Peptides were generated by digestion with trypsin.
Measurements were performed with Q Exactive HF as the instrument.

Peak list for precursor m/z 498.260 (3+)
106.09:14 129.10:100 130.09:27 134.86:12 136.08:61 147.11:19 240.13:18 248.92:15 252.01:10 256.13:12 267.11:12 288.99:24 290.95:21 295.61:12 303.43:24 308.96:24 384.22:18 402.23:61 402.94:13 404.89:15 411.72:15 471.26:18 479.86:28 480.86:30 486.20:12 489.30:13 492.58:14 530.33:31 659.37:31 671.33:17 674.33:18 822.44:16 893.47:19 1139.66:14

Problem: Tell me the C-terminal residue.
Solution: K, that is, lysine.

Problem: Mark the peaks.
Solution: 147.11 is y1 +K | 402.23 is y4 +PSA | 530.33 is y5 +K | 659.37 is y6 +E | 822.44 is y7 +Y | 411.72 is y7++ | 893.47 is y8 +A | 471.26 is b4 | 671.33 is b6 +EA | 129.10 is y1-H2O | 130.09 is y1-NH3 | 384.22 is y4-H2O | 674.33 is y12-NH3++ | 240.13 is b2-NH3 | 492.58 is precursor-NH3+++ | 256.13 is PSA internal | 136.08 is immonium Y

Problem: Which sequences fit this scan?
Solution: KQDVEAYEKPSAK
Certainty: 99%
Lower-ranked matches: nothing close

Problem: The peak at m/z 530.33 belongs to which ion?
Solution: Assignment for m/z 530.33: y5, i.e. the last 5 residues (KPSAK), charge 1+.

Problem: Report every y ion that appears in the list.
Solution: y1, y4, y5, y6, y7 and y8.